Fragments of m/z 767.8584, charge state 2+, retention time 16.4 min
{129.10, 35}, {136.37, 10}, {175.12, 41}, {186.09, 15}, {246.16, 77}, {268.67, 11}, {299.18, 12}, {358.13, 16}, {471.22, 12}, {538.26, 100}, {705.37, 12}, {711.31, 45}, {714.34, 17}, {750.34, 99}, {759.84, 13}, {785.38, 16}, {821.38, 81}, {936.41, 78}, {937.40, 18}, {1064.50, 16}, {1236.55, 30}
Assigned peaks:
175.12	y1
186.09	GQ internal
246.16	y2
299.18	b3
358.13	GQGD internal
471.22	b5
538.26	y4
711.31	y13^2
714.34	b7
750.34	y6
785.38	b8
821.38	y7
936.41	y8
1064.50	y9
1236.55	y11
Ranking:
1) LGQGDKDAPDYEAR (99%)
Calculated mass: 1533.7059 Da | Precursor mass error: -2.4 ppm | Share of listed intensity explained: 87% | Bonds covered: 9 of 13 | Protein's organism: Myxococcus xanthus | Measured neutral mass: 1533.702 Da | Residues whose order the peaks leave open: G2-Q3, G4-D5, P9-D10, Y11-E12

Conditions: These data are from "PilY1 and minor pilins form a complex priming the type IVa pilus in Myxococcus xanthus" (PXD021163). Species of origin: Myxococcus xanthus DK 1622. Recorded for this sample: strain: DK1622 derivative. Digestion was done with trypsin. The instrument used was Q Exactive.